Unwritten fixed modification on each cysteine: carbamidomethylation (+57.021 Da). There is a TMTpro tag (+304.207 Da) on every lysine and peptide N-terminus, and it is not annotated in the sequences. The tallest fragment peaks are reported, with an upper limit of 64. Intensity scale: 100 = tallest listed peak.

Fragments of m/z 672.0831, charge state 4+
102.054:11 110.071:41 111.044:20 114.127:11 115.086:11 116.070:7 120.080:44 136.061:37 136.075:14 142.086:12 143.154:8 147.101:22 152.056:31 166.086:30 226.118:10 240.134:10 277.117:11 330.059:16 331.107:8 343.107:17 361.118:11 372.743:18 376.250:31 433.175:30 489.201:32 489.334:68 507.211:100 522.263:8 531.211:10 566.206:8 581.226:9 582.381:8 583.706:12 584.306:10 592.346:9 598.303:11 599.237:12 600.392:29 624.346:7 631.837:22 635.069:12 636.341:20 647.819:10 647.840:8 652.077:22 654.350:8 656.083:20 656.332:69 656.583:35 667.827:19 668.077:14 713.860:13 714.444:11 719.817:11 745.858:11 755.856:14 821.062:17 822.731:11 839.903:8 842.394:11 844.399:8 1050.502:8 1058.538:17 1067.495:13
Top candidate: ALPQNDDHY(ph)VM(ox)QEHRK
Match confidence: 0.90
Mods: phosphorylation on Y9 and oxidation on M11
Calculated mass: 2684.3027 Da
Share of listed intensity explained: 27%
Bond coverage: 7 of 15
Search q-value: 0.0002
Taxon: Homo sapiens
Precursor neutral mass: 2684.303 Da
Order not fixed by the main ion series: P3-Q4, N5-D7, V10-E13, H14-K16
Peak assignments:
y3++	372.74
y7++	624.35
y8++	745.86
b1	376.25
b2	489.33
b4	714.44
b7	1058.54
b8++	598.30
b9++	719.82
y7-CH4SO++	592.35
y8-CH4SO++	713.86
prec-CH4SO++++	656.08
prec-NH3++++	667.83
Imm-E	102.05
Imm-H	110.07
Imm-Y	136.08
prec-NH3++++ iso1	668.08

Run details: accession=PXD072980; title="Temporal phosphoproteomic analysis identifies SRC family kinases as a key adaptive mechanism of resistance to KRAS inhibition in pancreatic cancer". The origin of the sample is Homo sapiens. Conditions of this sample: material: pancreatic cancer cells. Enzymatic digestion was performed using trypsin. Run on Orbitrap Exploris 480, fragmented with HCD.